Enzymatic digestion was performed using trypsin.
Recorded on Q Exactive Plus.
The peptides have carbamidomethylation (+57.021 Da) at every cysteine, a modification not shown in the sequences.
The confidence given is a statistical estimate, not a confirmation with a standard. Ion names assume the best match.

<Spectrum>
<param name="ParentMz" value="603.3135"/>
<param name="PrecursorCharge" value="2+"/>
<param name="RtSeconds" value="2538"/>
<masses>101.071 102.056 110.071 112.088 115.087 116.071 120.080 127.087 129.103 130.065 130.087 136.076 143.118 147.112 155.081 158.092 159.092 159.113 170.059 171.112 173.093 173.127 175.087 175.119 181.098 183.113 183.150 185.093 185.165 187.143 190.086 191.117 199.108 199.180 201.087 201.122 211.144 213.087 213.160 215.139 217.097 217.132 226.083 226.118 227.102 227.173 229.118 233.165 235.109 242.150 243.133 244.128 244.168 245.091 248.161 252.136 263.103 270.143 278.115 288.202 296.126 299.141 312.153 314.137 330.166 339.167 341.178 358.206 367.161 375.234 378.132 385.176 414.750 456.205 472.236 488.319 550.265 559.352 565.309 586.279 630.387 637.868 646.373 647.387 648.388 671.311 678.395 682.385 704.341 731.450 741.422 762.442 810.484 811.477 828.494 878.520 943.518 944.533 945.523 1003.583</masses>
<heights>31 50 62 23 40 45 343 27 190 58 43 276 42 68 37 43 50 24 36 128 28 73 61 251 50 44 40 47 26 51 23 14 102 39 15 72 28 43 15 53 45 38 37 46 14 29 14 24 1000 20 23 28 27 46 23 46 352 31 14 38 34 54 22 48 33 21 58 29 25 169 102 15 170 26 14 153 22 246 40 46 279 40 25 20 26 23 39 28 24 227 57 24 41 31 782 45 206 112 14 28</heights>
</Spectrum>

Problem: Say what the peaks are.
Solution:
112.09 → Imm-R-NH3
120.08 → Imm-F
155.08 → internal-TA-H2O
158.09 → y_1-NH3
171.11 → internal-PT-CO
173.09 → internal-TA
173.13 → internal-IS-CO
175.12 → y_1
181.10 → internal-PT-H2O
183.11 → internal-IS-H2O
185.09 → internal-DP-CO
199.11 → internal-PT
201.12 → internal-IS
213.09 → internal-DP
226.12 → internal-TAA-H2O
235.11 → a_2
244.13 → internal-TAA
245.09 → b_2-H2O
252.14 → internal-PTA-H2O
263.10 → b_2
270.14 → internal-PTA
288.20 → y_2
296.13 → internal-DPT-H2O
314.14 → internal-DPT
358.21 → y_3-NH3
375.23 → y_3
378.13 → b_3
414.75 → y_8^2
488.32 → y_4
559.35 → y_5
630.39 → y_6
731.45 → y_7
810.48 → y_8-H2O
811.48 → y_8-NH3
828.49 → y_8
943.52 → y_9

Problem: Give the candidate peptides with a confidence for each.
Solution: DFDPTAAISLR - very strong

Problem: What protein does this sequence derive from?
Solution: Uncharacterized protein (At3g57990, A0A384LI97), residues 210 to 220 (shared; other genes: 2).

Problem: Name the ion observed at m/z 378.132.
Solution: m/z 378.132 is due to b_3, that is, the first 3 residues (DFD), charge 1+.